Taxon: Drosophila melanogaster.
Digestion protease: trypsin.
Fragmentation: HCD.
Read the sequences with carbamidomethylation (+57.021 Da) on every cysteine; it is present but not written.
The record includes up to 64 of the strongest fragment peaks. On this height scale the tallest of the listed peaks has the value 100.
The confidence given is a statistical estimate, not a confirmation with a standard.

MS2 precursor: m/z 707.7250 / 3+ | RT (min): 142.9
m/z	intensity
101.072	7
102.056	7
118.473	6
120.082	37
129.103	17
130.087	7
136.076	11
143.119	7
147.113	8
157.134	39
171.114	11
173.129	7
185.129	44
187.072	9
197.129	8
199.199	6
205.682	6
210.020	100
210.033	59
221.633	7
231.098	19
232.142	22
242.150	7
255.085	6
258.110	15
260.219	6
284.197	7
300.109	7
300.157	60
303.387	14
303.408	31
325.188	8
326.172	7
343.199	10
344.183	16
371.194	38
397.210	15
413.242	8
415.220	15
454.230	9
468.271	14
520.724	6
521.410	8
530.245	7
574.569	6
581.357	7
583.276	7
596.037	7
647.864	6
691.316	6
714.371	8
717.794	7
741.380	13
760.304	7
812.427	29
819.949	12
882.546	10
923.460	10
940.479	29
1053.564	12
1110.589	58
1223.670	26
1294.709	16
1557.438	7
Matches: {"LADAITEIALGLQACLHVGR": "almost certain"}
Chemical formula: C92H157N27O28S; Calculated monoisotopic mass: 2120.1412 Da; Explained intensity: 55%; Measured neutral mass: 2120.153 Da
Fragment assignments: imm. Q 101.072 | imm. E 102.056 | int LG-CO 143.119 | a2 157.134 | int LG 171.114 | b2 185.129 | int AD 187.072 | int TE 231.098 | y2 232.142 | int LQ 242.150 | int ADA 258.110 | int LGL 284.197 | b3 300.157 | int ITE-H2O 326.172 | a4 343.199 | int ITE 344.183 | b4 371.194 | int AITE 415.220 | y4 468.271 | y5 581.357 | y12^2+ 647.864 | b7 714.371 | y6 741.380 | y7 812.427 | y8-NH3 923.460 | y8 940.479 | y9 1053.564 | y10 1110.589 | y11 1223.670 | y12 1294.709